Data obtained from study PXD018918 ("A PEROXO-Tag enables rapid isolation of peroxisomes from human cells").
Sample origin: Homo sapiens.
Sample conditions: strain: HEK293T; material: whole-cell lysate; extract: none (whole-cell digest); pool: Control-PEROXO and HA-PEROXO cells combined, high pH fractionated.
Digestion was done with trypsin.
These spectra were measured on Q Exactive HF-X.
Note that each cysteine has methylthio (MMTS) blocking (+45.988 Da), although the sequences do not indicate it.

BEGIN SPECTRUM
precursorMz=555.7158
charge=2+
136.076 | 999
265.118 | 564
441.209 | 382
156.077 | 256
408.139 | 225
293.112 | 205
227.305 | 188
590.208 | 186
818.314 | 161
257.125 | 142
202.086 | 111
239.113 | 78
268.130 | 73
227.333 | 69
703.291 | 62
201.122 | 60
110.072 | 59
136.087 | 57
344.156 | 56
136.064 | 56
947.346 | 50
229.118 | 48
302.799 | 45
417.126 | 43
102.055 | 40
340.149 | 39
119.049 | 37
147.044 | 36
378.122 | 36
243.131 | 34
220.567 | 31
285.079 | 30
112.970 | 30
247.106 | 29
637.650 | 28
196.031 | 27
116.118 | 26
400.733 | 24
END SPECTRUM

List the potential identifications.
1. YEDICPSTH: near certain

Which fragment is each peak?
- 156.08: y1
- 257.13: y2
- 344.16: y3
- 441.21: y4
- 590.21: y5
- 703.29: y6
- 818.31: y7
- 947.35: y8
- 293.11: b2
- 408.14: b3
- 239.11: y2-H2O
- 265.12: a2
- 201.12: int(DI-CO)
- 229.12: int(DI)
- 102.06: imm E
- 110.07: imm H
- 136.08: imm Y

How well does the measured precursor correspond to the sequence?
The theoretical value, m/z 555.7152, yields a relative error of +1.1 ppm.

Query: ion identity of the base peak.
m/z 136.076 is due to imm Y, that is, the immonium ion of tyrosine.

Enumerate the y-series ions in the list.
y1, y2, y3, y4, y5, y6, y7 and y8.